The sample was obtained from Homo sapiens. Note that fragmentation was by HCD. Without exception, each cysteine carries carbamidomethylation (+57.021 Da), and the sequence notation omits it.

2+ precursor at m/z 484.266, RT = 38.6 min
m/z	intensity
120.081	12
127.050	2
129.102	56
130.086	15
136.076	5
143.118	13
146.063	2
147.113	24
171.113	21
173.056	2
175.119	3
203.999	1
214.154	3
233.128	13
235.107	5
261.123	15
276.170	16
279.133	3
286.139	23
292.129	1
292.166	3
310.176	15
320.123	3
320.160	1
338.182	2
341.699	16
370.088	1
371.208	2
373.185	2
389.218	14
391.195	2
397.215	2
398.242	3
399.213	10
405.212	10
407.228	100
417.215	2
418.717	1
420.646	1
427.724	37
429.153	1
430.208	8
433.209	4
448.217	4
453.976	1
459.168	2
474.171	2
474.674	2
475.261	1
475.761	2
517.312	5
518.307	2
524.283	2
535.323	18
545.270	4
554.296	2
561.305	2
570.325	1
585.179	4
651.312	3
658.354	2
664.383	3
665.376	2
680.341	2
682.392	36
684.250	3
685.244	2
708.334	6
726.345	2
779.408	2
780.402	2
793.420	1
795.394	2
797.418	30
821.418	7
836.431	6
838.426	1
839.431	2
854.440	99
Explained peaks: 120.081 imm(F), 129.102 y1-H2O, 130.086 y1-NH3, 136.076 imm(Y), 143.118 a2, 147.113 y1, 171.113 b2, 173.056 int GD, 233.128 int PY-CO, 261.123 int PY, 276.170 int FK, 286.139 b3, 292.166 y2-H2O, 310.176 y2, 320.123 int GDF, 341.699 y5(2+), 389.218 y3-H2O, 391.195 int DFK, 399.213 y6(2+), 405.212 a4, 407.228 y3, 418.717 y7-H2O(2+), 427.724 y7(2+), 433.209 b4, 448.217 int GDFK, 475.261 precursor-H2O(2+), 517.312 y4-H2O, 535.323 y4, 561.305 b5, 658.354 b6, 682.392 y5, 779.408 y6-H2O, 793.420 a7, 797.418 y6, 821.418 b7, 836.431 y7-H2O, 854.440 y7
Possible peptides: {"LGDFKPYK": "99%"}
Elemental formula: C47H70N10O12
Matched intensity: 87%
Cleavages seen: 7 of 7
Observed mass: 966.517 Da